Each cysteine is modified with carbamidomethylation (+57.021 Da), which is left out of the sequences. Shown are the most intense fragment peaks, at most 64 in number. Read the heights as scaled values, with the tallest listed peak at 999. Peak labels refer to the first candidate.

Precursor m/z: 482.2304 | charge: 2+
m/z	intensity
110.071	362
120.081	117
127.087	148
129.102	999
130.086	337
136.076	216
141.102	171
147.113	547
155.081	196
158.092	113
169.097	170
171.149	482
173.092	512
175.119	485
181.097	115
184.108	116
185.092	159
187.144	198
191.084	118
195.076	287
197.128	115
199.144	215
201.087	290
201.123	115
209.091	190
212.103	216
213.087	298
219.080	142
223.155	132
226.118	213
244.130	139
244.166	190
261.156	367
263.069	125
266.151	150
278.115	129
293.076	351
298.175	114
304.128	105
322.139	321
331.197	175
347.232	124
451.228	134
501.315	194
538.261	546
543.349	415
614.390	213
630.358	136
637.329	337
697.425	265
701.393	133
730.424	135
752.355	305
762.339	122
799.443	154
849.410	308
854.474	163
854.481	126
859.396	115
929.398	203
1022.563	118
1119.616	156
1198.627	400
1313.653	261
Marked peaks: y(1) +R at 175.119 | y(5) at 501.315 | y(6) +E at 630.358 | y(7) +A at 701.393 | b(2) +M[Oxidation]D at 263.069 | y(1)-NH3 at 158.092
Best candidate: M[Oxidation]DAEAIAAR (confidence 0.90)
Modified residues: oxidation on M1
Chemical formula: C38H66N12O15S
Precursor error: -3.0 ppm
Share of listed intensity explained: 8%
Bond coverage: 4 of 8
Measured neutral mass: 962.446 Da

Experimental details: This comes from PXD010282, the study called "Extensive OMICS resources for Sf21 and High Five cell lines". Organisms in this study: Spodoptera frugiperda and Trichoplusia ni. Sample details: strain: Sf21; material: cells; extract: tryptic peptides, high pH reversed-phase prefractionated; method: MaxQuant Andromeda peak list, HCD FTMS. For digestion, trypsin was used. Processing: isotope clusters collapsed and converted to charge 1; other peaks left as measured.